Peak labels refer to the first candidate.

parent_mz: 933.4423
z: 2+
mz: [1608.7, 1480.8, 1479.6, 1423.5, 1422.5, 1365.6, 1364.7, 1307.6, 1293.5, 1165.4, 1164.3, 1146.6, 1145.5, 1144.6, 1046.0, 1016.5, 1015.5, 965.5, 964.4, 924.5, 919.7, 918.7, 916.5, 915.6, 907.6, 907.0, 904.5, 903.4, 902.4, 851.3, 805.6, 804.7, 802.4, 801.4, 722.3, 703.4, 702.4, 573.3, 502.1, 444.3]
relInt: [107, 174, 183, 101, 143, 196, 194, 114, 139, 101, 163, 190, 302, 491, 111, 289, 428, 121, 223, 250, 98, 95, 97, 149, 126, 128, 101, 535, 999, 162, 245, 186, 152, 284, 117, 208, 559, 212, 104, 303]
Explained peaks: y(4) 444.3, y(5) 573.3, y(6) 702.4, y(7) 801.4, y(8) 902.4, y(9) 1015.5, y(10) 1144.6, y(11) 1307.6, y(12) 1364.7, y(13) 1479.6, y(14) 1608.7, b(4) 502.1, b(6) 722.3, b(7) 851.3, b(8) 964.4, b(10) 1164.3, b(11) 1293.5, b(12) 1422.5, p-H2O++ 924.5, y(6) isotope 703.4, y(7) isotope 802.4, y(8) isotope 903.4, b(8) isotope 965.5, y(9) isotope 1016.5, y(10) isotope 1145.5, b(10) isotope 1165.4, y(12) isotope 1365.6, b(12) isotope 1423.5, y(13) isotope 1480.8
Suggested sequence: WAEDGYEITVEEPTVK, 99%
Chemical formula: C84H124N18O30
Calculated mass: 1864.8731 Da
Precursor mass error: -1.6 ppm
Intensity explained: 83%
Bond coverage: 11 of 15
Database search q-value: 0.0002
Neutral mass: 1864.870 Da
Order not shown by the fragments: W1-A2, P13-K16

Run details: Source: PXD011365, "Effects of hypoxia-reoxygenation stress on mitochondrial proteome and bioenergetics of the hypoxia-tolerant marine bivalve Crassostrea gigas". Organism of origin: Magallana gigas. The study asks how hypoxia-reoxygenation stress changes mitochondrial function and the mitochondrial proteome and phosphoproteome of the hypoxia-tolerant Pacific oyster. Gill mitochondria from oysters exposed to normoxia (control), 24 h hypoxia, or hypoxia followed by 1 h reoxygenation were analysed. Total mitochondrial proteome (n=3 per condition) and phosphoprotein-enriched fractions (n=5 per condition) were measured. The sample: material: gill mitochondria; extract: phosphoprotein-enriched mitochondrial proteins. Proteins were proteolysed with trypsin. The fragment scans are low resolution (about ±0.5 m/z).